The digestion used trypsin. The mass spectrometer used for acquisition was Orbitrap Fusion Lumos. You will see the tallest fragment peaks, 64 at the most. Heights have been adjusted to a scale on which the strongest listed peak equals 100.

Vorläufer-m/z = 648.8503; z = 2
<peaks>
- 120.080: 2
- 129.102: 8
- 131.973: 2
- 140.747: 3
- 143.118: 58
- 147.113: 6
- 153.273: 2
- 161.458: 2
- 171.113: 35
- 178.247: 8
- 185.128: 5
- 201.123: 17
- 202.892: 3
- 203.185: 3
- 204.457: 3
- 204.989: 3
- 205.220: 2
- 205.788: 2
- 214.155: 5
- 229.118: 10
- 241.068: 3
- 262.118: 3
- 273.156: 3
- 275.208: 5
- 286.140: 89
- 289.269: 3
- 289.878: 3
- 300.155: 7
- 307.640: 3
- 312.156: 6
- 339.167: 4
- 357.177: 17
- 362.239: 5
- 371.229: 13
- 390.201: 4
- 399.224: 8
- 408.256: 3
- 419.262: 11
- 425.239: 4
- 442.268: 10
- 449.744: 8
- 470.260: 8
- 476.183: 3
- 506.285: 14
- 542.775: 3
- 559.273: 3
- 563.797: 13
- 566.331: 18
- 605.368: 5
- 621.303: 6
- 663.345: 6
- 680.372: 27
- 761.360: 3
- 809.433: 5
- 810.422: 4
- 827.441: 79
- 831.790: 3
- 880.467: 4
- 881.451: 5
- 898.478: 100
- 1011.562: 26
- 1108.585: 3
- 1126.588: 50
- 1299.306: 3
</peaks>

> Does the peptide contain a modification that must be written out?
None to report.

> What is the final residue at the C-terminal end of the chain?
K, that is, lysine.

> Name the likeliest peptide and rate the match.
GLDLAFNFGSKK
Chance of being right: 99%

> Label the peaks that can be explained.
{"120.080": "immonium F", "129.102": "y(1)-H2O+", "143.118": "a(2)+", "147.113": "y(1)+", "171.113": "b(2)+", "185.128": "internal LA", "201.123": "internal LD-CO", "229.118": "internal LD", "262.118": "internal FN", "273.156": "internal GSK", "275.208": "y(2)+", "286.140": "b(3)+", "300.155": "internal DLA", "362.239": "y(3)+", "371.229": "a(4)+", "399.224": "b(4)+", "419.262": "y(4)+", "442.268": "a(5)+", "449.744": "y(8)++", "470.260": "b(5)+", "506.285": "y(9)++", "563.797": "y(10)++", "566.331": "y(5)+", "663.345": "y(6)-NH3+", "680.372": "y(6)+", "809.433": "y(7)-H2O+", "827.441": "y(7)+", "880.467": "y(8)-H2O+", "881.451": "y(8)-NH3+", "898.478": "y(8)+", "1011.562": "y(9)+", "1108.585": "y(10)-H2O+", "1126.588": "y(10)+"}